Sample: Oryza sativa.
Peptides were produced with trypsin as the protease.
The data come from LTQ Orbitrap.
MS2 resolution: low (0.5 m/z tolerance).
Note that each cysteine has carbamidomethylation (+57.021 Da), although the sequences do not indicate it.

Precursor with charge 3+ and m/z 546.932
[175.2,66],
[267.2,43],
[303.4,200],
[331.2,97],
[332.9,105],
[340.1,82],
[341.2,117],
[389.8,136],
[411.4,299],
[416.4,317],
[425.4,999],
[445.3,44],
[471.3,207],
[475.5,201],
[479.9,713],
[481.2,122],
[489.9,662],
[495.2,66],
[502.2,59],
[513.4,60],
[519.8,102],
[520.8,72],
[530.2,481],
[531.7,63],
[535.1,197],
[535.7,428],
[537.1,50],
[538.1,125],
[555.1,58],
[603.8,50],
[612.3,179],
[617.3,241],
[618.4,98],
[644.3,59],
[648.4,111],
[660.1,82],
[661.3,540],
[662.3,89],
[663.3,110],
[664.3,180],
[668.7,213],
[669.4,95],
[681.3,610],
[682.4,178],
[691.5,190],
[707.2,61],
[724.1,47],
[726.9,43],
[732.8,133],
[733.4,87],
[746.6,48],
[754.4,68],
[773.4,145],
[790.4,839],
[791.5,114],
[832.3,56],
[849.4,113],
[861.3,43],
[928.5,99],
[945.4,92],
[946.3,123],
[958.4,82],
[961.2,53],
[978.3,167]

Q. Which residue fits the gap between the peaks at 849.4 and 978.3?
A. The step is 128.9; glutamate (E) has residue mass 129.0 and matches it.

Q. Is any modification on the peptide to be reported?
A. None to report.

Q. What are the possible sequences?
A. WASHAQPAEMNLQR, probability 99%

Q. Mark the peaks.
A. [(175.2, "y1+"), (303.4, "y2+"), (331.2, "y5++"), (341.2, "b6++"), (389.8, "b7++"), (416.4, "y3+"), (425.4, "b8++"), (479.9, "y8++"), (489.9, "b9++"), (513.4, "y4-NH3+"), (530.2, "y4+"), (555.1, "b10++"), (612.3, "b11++"), (644.3, "y5-NH3+"), (661.3, "y5+"), (662.3, "y5+ iso1"), (663.3, "b6-H2O+"), (664.3, "b6-NH3+"), (668.7, "b12++"), (681.3, "b6+"), (682.4, "b6+ iso1"), (691.5, "y12++"), (724.1, "b13-H2O++"), (726.9, "y13++"), (732.8, "b13++"), (773.4, "y6-NH3+"), (790.4, "y6+"), (791.5, "y6+ iso1"), (849.4, "b8+"), (861.3, "y7+"), (958.4, "y8+"), (978.3, "b9+")]